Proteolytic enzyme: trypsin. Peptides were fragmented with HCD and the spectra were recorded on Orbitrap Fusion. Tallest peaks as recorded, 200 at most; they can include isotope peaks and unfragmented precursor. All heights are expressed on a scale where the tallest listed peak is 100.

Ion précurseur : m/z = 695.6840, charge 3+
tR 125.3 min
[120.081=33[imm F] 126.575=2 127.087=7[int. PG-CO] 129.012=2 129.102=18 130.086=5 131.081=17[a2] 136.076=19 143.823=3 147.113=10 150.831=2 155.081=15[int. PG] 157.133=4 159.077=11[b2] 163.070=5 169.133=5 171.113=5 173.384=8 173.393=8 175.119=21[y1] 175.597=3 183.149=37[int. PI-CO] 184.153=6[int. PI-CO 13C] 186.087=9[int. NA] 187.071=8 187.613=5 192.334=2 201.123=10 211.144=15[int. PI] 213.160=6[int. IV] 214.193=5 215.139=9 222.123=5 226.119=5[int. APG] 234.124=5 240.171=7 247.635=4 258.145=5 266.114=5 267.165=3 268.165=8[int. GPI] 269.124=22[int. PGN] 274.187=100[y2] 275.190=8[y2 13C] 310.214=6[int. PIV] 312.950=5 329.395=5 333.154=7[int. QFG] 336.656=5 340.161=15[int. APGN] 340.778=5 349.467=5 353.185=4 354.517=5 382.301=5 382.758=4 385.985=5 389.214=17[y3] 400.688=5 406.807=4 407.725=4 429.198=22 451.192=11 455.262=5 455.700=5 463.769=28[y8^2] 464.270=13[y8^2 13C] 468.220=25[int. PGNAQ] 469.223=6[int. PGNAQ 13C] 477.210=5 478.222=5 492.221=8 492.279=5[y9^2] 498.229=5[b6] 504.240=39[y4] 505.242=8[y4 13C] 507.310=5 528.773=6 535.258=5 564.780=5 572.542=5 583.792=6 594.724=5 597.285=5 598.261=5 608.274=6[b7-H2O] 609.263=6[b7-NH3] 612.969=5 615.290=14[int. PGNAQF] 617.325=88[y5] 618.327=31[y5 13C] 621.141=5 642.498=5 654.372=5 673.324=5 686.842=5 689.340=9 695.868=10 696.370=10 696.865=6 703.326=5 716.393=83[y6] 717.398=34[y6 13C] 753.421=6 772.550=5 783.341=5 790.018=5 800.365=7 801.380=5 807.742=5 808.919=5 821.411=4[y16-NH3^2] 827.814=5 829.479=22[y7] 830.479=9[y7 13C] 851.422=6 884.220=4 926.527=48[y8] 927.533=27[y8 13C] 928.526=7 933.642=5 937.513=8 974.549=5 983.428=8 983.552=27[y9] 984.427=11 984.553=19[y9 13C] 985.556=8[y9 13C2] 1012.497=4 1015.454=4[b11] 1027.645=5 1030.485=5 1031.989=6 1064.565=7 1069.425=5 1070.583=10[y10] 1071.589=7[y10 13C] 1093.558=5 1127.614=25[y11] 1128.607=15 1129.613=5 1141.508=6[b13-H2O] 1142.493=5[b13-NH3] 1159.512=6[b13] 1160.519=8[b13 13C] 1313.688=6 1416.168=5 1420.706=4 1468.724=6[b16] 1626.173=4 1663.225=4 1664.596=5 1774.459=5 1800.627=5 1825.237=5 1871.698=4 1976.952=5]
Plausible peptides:
  SAPGNAQFGQGSGPIVLDDVR	very strong
Formula: C89H141N27O31; Calculated mass: 2084.0287 Da; Intensity explained: 62%; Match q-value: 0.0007; Stretches of unproven order: S1-A2, P3-A6, Q7-Q10